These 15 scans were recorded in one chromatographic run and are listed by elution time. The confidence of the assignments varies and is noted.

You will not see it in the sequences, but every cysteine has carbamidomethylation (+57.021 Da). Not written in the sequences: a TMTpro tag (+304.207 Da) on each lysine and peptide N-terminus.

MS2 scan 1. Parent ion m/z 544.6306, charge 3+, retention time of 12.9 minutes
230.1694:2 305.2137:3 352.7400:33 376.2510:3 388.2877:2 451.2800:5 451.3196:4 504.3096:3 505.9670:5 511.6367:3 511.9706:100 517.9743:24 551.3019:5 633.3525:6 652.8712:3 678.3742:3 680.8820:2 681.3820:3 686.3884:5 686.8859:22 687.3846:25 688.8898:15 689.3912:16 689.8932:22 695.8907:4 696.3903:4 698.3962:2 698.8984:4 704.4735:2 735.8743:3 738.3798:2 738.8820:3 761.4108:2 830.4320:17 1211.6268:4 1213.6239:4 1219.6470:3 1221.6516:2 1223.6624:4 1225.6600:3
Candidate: AQEQS[Phospho]PRK - 99%
Mods: phosphorylation on S5; Intensity explained: 47%; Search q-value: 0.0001; Observed mass: 1630.870 Da; Residues the ladder does not order: P6-R7
Peak labels: [(305.2137, "cleaved tag"), (352.7400, "y3++"), (376.2510, "b1"), (451.2800, "y5-H3PO4++"), (451.3196, "y1"), (504.3096, "b2"), (511.9706, "parent-H3PO4+++"), (633.3525, "b3"), (704.4735, "y3"), (761.4108, "b4"), (830.4320, "b5-H3PO4")]

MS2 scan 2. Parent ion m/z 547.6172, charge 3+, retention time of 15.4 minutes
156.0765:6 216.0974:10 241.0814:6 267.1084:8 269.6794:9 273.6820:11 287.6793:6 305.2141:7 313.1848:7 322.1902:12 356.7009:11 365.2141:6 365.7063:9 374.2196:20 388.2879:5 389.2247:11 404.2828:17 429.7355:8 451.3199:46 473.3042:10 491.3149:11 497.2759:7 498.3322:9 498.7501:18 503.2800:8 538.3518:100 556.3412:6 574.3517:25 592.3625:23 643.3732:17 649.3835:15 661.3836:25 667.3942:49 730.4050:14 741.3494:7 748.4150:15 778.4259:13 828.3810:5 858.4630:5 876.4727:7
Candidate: VSTS[Phospho]SQESK - 55%; or VSTSS[Phospho]QESK - 20%; or VST[Phospho]SSQESK - 15%; or VS[Phospho]TSSQESK - 10%
The doubt is over which residue is modified.
Observed mass: 1639.830 Da
Peak labels, assuming the first: [(216.0974, "SQ internal"), (269.6794, "y2++"), (305.2141, "cleaved tag"), (389.2247, "y4-H2O++"), (404.2828, "b1"), (451.3199, "y1"), (473.3042, "b2-H2O"), (491.3149, "b2"), (538.3518, "y2"), (574.3517, "b3-H2O"), (592.3625, "b3"), (649.3835, "y3-H2O"), (661.3836, "b4-H3PO4"), (667.3942, "y3"), (741.3494, "b4-H2O"), (748.4150, "b5-H3PO4"), (778.4259, "y4-NH3"), (828.3810, "b5-H2O"), (876.4727, "b6-H3PO4")]

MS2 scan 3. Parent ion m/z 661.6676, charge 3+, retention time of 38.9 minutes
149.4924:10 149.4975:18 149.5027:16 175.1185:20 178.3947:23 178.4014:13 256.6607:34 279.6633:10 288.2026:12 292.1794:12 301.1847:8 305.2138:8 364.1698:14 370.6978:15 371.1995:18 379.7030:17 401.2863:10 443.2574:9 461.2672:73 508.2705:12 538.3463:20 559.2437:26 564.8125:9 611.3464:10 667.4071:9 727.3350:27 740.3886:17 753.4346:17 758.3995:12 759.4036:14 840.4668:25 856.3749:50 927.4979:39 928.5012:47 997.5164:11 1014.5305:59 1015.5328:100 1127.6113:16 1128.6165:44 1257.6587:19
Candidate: SS[Phospho]PAELSSSSQHLLR - 70%; or S[Phospho]SPAELSSSSQHLLR - 25%
The doubt is over which residue is modified.
Observed mass: 1981.981 Da
Peak labels, assuming the first: [(175.1185, "y1"), (288.2026, "y2"), (305.2138, "cleaved tag"), (401.2863, "y3"), (461.2672, "b2-H3PO4"), (538.3463, "y4"), (559.2437, "b2"), (727.3350, "b4"), (753.4346, "y6"), (758.3995, "b5-H3PO4"), (840.4668, "y7"), (856.3749, "b5"), (927.4979, "y8"), (1014.5305, "y9"), (1127.6113, "y10")]

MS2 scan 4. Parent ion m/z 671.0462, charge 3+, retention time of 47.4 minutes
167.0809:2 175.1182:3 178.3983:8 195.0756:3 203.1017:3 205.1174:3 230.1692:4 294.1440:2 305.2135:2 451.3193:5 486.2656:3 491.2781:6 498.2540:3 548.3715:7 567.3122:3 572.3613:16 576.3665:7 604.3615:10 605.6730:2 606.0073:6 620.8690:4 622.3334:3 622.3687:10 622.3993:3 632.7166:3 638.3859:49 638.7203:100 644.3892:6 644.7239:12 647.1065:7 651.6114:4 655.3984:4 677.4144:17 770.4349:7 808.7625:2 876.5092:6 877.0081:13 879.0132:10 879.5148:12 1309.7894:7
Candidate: GEIPS[Phospho]PQLTRPK - 90%
Mods: phosphorylation on S5; Intensity explained: 59%; Observed mass: 2010.117 Da; Residues the ladder does not order: G1-E2, P4-S5, P6-R10
Peak labels: [(305.2135, "cleaved tag"), (451.3193, "y1"), (491.2781, "b2"), (548.3715, "y2"), (572.3613, "y7++"), (576.3665, "a3"), (604.3615, "b3"), (638.3859, "parent-H3PO4+++"), (638.7203, "parent-H3PO4+++ 13C"), (655.3984, "y9-H3PO4++"), (770.4349, "b5-H3PO4"), (1309.7894, "y9-H3PO4")]

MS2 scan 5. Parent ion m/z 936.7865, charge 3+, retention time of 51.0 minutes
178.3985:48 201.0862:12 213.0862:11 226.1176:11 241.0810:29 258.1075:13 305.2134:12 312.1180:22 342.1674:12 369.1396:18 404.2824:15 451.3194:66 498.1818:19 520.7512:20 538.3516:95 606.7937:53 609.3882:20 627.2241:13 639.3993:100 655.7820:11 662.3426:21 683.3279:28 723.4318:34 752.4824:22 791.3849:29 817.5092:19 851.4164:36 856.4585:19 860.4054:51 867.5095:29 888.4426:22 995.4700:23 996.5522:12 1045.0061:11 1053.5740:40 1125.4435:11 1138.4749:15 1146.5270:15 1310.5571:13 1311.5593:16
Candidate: NNEES[Phospho]PTATVAEQGEDITSK - 98%
Mods: phosphorylation on S5; Intensity explained: 51%; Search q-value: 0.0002; Observed mass: 2807.338 Da; Residues the ladder does not order: N1-E3, S5-Q13
Peak labels: [(201.0862, "AE internal"), (258.1075, "EQ internal"), (305.2134, "cleaved tag"), (451.3194, "y1"), (538.3516, "y2"), (639.3993, "y3"), (662.3426, "b3"), (752.4824, "y4"), (791.3849, "b4"), (860.4054, "b5-H3PO4"), (867.5095, "y5"), (996.5522, "y6"), (1053.5740, "y7"), (1138.4749, "b7-H2O"), (1310.5571, "b9-H2O"), (1311.5593, "b9-H2O 13C")]

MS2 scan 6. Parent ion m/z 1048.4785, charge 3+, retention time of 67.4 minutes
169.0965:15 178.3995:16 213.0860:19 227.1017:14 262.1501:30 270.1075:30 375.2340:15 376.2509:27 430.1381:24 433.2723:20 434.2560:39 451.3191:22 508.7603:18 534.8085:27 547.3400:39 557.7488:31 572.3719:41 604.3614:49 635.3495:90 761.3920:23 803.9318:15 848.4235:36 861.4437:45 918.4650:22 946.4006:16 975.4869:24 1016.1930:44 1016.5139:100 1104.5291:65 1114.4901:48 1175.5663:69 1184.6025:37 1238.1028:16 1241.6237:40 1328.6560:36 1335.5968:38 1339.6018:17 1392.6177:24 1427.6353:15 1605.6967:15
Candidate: ELGPCGGEACGPDLSGPAPASGS[Phospho]PYLSR - 98%
Mods: phosphorylation on S23; Intensity explained: 79%; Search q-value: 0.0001; Observed mass: 3142.414 Da; Residues the ladder does not order: P4-C5, P12-S15, G16-A18, P19-A20, S21-S23, P24-Y25, S27-R28
Peak labels: [(169.0965, "PA internal"), (213.0860, "PD internal"), (262.1501, "y2"), (270.1075, "GPD internal"), (375.2340, "y3"), (430.1381, "CGPD internal"), (434.2560, "b1"), (508.7603, "y10-H3PO4++"), (547.3400, "b2"), (557.7488, "y10++"), (604.3614, "b3"), (635.3495, "y5"), (761.3920, "y7-H3PO4"), (848.4235, "y8-H3PO4"), (861.4437, "b5"), (918.4650, "b6"), (946.4006, "y8"), (975.4869, "b7"), (1016.5139, "y10-H3PO4"), (1104.5291, "b8"), (1114.4901, "y10"), (1175.5663, "b9"), (1184.6025, "y12-H3PO4"), (1241.6237, "y13-H3PO4"), (1328.6560, "y14-H3PO4"), (1335.5968, "b10"), (1339.6018, "y13"), (1392.6177, "b11")]

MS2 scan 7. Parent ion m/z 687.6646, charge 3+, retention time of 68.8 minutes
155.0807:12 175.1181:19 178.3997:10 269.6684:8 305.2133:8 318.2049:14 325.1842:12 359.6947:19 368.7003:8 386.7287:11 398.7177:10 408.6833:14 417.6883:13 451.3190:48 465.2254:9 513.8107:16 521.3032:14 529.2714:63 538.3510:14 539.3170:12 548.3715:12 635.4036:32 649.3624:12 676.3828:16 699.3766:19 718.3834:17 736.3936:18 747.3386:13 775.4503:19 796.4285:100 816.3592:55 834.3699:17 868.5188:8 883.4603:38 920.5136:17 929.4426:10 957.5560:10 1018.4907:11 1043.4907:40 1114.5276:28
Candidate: S[Phospho]FQSLACSPGLPAADR - 99%
Mods: phosphorylation on S1; Intensity explained: 61%; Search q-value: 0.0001; Observed mass: 2059.972 Da; Residues the ladder does not order: S1-Q3, G10-L11, P12-D15
Peak labels: [(155.0807, "PG internal"), (175.1181, "y1"), (305.2133, "cleaved tag"), (398.7177, "y8++"), (521.3032, "b2-H3PO4"), (529.2714, "y5"), (649.3624, "b3-H3PO4"), (699.3766, "y7"), (736.3936, "b4-H3PO4"), (747.3386, "b3"), (796.4285, "y8"), (816.3592, "b4-H2O"), (834.3699, "b4"), (883.4603, "y9"), (920.5136, "b6-H3PO4"), (929.4426, "b5-H2O"), (1018.4907, "b6"), (1043.4907, "y10"), (1114.5276, "y11")]

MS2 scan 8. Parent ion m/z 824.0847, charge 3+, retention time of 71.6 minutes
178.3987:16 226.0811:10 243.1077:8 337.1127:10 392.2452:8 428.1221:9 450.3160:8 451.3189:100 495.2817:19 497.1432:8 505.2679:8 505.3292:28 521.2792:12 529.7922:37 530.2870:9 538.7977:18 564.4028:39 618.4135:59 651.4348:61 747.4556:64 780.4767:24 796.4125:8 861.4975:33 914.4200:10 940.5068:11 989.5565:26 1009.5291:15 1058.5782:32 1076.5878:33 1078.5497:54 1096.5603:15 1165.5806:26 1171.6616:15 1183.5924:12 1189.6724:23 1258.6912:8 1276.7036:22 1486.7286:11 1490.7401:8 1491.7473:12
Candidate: SLLENQSLSSS[Phospho]CESLK - 98%
Mods: phosphorylation on S11; Intensity explained: 69%; Observed mass: 2469.232 Da; Residues the ladder does not order: S10-S11
Peak labels: [(243.1077, "NQ internal"), (392.2452, "b1"), (451.3189, "y1"), (505.2679, "y6-H3PO4++"), (505.3292, "b2"), (564.4028, "y2"), (618.4135, "b3"), (651.4348, "y3"), (747.4556, "b4"), (780.4767, "y4"), (861.4975, "b5"), (940.5068, "y5"), (989.5565, "b6"), (1009.5291, "y6-H3PO4"), (1058.5782, "b7-H2O"), (1076.5878, "b7"), (1096.5603, "y7-H3PO4"), (1171.6616, "b8-H2O"), (1183.5924, "y8-H3PO4"), (1189.6724, "b8"), (1258.6912, "b9-H2O"), (1276.7036, "b9")]

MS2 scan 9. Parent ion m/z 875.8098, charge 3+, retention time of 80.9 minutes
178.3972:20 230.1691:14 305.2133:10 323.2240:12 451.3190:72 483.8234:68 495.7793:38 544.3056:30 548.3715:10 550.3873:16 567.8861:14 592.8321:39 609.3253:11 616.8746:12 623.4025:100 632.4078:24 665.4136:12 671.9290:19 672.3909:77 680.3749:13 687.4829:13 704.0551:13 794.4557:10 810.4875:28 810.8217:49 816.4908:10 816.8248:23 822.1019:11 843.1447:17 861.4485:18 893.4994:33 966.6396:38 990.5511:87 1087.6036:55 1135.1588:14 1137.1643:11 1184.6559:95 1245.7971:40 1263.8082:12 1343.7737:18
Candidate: LLRPLS[Phospho]PVT[Phospho]PPPPNSGSK - 90%
Mods: phosphorylation on S6 and phosphorylation on T9; Intensity explained: 57%; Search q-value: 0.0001; Observed mass: 2624.408 Da; Residues the ladder does not order: L1-R3, P4-T9, P13-S17
Peak labels: [(305.2133, "cleaved tag"), (451.3190, "y1"), (483.8234, "b6-H3PO4++"), (495.7793, "y7++"), (544.3056, "y8++"), (592.8321, "y9++"), (672.3909, "b9-H3PO4++"), (687.4829, "b3"), (843.1447, "parent-H3PO4+++"), (893.4994, "y6"), (966.6396, "b6-H3PO4"), (990.5511, "y7"), (1087.6036, "y8"), (1184.6559, "y9"), (1343.7737, "b9-H3PO4")]

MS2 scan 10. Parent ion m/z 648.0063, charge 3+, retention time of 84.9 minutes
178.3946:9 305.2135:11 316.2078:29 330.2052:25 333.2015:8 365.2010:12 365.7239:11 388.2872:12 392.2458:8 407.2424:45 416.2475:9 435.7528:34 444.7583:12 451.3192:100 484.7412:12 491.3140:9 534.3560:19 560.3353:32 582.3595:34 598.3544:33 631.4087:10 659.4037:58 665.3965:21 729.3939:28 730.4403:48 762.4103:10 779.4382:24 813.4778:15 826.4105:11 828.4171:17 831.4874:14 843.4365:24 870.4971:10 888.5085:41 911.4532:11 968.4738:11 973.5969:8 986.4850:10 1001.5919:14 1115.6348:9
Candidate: SVS[Phospho]VATGLNMM[Oxidation]K - 70%; or SVS[Phospho]VATGLNM[Oxidation]MK - 30%
The doubt is over which residue is modified.
Observed mass: 1940.997 Da
Peak labels, assuming the first: [(305.2135, "cleaved tag"), (333.2015, "y3-CH4SO++"), (365.2010, "y3++"), (392.2458, "b1"), (451.3192, "y1"), (491.3140, "b2"), (534.3560, "y2-CH4SO"), (560.3353, "b3-H3PO4"), (598.3544, "y2"), (659.4037, "b4-H3PO4"), (665.3965, "y3-CH4SO"), (729.3939, "y3"), (730.4403, "b5-H3PO4"), (779.4382, "y4-CH4SO"), (826.4105, "y4-NH3"), (828.4171, "b5"), (831.4874, "b6-H3PO4"), (843.4365, "y4"), (888.5085, "b7-H3PO4"), (911.4532, "b6-H2O"), (968.4738, "b7-H2O"), (986.4850, "b7"), (1001.5919, "b8-H3PO4"), (1115.6348, "b9-H3PO4")]

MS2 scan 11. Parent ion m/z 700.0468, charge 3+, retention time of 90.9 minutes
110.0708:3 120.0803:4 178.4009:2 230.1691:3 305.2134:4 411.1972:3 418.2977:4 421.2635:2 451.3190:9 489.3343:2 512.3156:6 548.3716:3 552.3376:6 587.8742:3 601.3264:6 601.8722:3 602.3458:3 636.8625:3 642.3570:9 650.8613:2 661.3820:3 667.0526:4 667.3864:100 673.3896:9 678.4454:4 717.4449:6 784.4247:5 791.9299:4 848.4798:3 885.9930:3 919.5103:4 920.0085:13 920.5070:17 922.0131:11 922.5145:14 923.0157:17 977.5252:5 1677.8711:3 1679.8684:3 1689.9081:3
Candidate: LALDMEIS[Phospho]AYRK - 99%
Mods: phosphorylation on S8; Intensity explained: 50%; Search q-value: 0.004; Observed mass: 2097.119 Da; Residues the ladder does not order: L3-D4, I7-S8, A9-R11
Peak labels: [(305.2134, "cleaved tag"), (418.2977, "b1"), (421.2635, "y4++"), (451.3190, "y1"), (489.3343, "b2"), (512.3156, "y6-H3PO4++"), (642.3570, "y8-H3PO4++"), (667.3864, "parent-H3PO4+++"), (717.4449, "b4"), (791.9299, "y11-H3PO4++"), (848.4798, "b5"), (977.5252, "b6")]

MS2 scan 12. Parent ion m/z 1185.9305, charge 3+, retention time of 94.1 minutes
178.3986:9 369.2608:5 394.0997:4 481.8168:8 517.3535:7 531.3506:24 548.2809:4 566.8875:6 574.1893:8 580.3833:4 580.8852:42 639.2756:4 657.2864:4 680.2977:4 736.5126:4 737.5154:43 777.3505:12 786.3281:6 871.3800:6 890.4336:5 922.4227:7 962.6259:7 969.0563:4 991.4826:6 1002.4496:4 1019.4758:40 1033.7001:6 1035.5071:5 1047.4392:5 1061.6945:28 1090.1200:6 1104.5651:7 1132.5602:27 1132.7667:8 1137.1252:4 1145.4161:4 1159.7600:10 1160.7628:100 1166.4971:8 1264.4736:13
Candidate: KPQVVPPPQQNDLEIPES[Phospho]PTYENFT - 90%
Mods: phosphorylation on S18; Intensity explained: 63%; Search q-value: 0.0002; Observed mass: 3554.770 Da; Residues the ladder does not order: P2-Q3, P6-D12, L13-E14, P16-S18, P19-T25
Peak labels: [(369.2608, "b1++"), (394.0997, "PES[Phospho] internal"), (481.8168, "b3++"), (531.3506, "b4++"), (548.2809, "PPPQQ internal"), (580.8852, "b5++"), (680.2977, "PPQQND internal"), (737.5154, "b1"), (871.3800, "y7"), (962.6259, "b3"), (969.0563, "b12++"), (1033.7001, "a4"), (1061.6945, "b4"), (1090.1200, "b14++"), (1132.7667, "a5"), (1160.7628, "b5"), (1166.4971, "y10-H3PO4"), (1264.4736, "y10")]

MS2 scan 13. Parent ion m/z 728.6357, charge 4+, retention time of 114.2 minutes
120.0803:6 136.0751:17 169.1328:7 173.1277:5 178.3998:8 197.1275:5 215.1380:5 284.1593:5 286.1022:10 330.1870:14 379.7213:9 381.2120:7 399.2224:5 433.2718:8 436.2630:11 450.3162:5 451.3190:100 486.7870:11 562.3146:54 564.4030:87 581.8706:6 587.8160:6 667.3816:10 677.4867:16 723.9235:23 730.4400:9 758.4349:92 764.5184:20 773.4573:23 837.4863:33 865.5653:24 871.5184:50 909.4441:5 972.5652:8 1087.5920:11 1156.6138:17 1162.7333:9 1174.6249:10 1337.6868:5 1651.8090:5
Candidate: QEPVITDSYSGST[Phospho]PSITSLIK - 35%; or QEPVITDSYSGS[Phospho]TPSITSLIK - 30%; or QEPVITDSYS[Phospho]GSTPSITSLIK - 30%
The doubt is over which residue is modified.
Observed mass: 2910.514 Da
Peak labels, assuming the first: [(136.0751, "immonium Y"), (169.1328, "PV-CO internal"), (197.1275, "PV internal"), (215.1380, "IT internal"), (399.2224, "PSIT internal"), (433.2718, "b1"), (451.3190, "y1"), (562.3146, "b2"), (564.4030, "y2"), (581.8706, "y8++"), (677.4867, "y3"), (730.4400, "a4"), (758.4349, "b4"), (764.5184, "y4"), (865.5653, "y5"), (871.5184, "b5"), (972.5652, "b6"), (1087.5920, "b7"), (1156.6138, "b8-H2O"), (1162.7333, "y8"), (1174.6249, "b8"), (1337.6868, "b9"), (1651.8090, "b13-H3PO4")]

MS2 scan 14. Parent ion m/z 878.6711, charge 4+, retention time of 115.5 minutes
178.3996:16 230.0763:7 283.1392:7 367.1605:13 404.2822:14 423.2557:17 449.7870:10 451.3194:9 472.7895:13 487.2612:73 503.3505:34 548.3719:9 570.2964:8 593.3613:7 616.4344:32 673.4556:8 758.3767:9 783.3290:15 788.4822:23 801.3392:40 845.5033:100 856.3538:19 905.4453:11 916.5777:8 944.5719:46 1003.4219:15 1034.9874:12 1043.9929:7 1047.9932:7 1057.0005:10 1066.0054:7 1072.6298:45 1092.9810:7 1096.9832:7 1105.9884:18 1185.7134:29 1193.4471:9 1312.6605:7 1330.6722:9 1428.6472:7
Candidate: VVLGDGVQLPPGDYSTT[Phospho]PGGTLFSTT[Phospho]PGGTR - 45%; or VVLGDGVQLPPGDYS[Phospho]TTPGGTLFSTT[Phospho]PGGTR - 25%; or VVLGDGVQLPPGDYST[Phospho]TPGGTLFSTT[Phospho]PGGTR - 10%; or another sequence or form - 20%
The doubt is over which residue is modified.
Observed mass: 3510.655 Da
Peak labels, assuming the first: [(230.0763, "GDG internal"), (367.1605, "PPGD internal"), (404.2822, "b1"), (487.2612, "y5"), (503.3505, "b2"), (570.2964, "y6-H3PO4"), (616.4344, "b3"), (673.4556, "b4"), (758.3767, "y8-H3PO4"), (788.4822, "b5"), (845.5033, "b6"), (856.3538, "y8"), (905.4453, "y9-H3PO4"), (916.5777, "a7"), (944.5719, "b7"), (1003.4219, "y9"), (1072.6298, "b8"), (1185.7134, "b9"), (1330.6722, "y14-H3PO4"), (1428.6472, "y14")]

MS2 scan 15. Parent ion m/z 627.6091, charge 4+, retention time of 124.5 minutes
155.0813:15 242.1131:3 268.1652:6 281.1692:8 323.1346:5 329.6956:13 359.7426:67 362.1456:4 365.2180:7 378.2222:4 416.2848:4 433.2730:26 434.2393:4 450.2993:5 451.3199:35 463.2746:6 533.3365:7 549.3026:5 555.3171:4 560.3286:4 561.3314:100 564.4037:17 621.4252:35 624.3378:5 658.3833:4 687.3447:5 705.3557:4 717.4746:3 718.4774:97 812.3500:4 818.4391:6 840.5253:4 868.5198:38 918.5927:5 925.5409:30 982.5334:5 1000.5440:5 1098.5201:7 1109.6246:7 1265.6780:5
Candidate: QQPPLGPSSS[Phospho]LLSLPGLK - 50%; or QQPPLGPSS[Phospho]SLLSLPGLK - 45%
The doubt is over which residue is modified.
Observed mass: 2506.407 Da
Peak labels, assuming the first: [(155.0813, "GP internal"), (242.1131, "GPS internal"), (268.1652, "PLG internal"), (359.7426, "y4++"), (365.2180, "PPLG internal"), (416.2848, "y5++"), (433.2730, "b1"), (451.3199, "y1"), (533.3365, "a2"), (549.3026, "PPLGPS internal"), (561.3314, "b2"), (564.4037, "y2"), (621.4252, "y3"), (658.3833, "b3"), (718.4774, "y4"), (840.5253, "a5"), (868.5198, "b5"), (918.5927, "y6"), (925.5409, "b6"), (1109.6246, "b8"), (1265.6780, "b10-H3PO4")]

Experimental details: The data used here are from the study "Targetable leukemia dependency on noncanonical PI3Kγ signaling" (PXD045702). The sample was sourced from Homo sapiens. The study examines the dependency of acute leukemia cells on noncanonical PI3Kγ signaling, including PAK1 as a substrate, and the effects of the PI3Kγ inhibitor eganelisib. These runs are two injections of one TMTpro-18plex multiplexed phosphopeptide-enriched sample, so the conditions are mixed within each run. Urea lysis, reduction/alkylation, LysC/trypsin digestion, TMTpro-18plex labelling, Fe-NTA phosphopeptide enrichment (mini-phos), StageTip desalting; nanoLC on Accucore C18 column, Orbitrap Fusion Lumos with FAIMSpro, high-resolution MS2. Conditions of this sample: extract: phosphopeptide enrichment (Fe-NTA). The proteins had been digested by trypsin. These are HCD spectra acquired on Orbitrap Fusion Lumos.